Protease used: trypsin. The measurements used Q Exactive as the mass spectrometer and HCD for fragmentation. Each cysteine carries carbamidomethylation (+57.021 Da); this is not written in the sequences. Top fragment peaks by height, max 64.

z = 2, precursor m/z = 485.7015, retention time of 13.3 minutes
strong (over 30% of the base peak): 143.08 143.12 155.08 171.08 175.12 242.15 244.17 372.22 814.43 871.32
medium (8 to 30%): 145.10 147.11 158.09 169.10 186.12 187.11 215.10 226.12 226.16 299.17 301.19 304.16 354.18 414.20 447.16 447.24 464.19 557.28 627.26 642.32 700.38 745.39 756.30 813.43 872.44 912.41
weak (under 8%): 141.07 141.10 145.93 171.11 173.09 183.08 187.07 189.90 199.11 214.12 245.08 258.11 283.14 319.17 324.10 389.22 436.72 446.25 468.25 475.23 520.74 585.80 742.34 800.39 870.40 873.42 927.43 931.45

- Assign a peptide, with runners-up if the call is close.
  * VDEYCER (confident, 99%)

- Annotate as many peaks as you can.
  158.09: y1-NH3+; 175.12: y1+; 187.11: a2+; 215.10: b2+; 304.16: y2+; 447.16: y3-NH3+; 464.19: y3+; 627.26: y4+; 756.30: y5+; 871.32: y6+

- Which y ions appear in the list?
  y1, y2, y3, y4, y5 and y6.

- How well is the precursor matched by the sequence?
  Compared with the calculated m/z (485.7004), the error amounts to +2.3 ppm.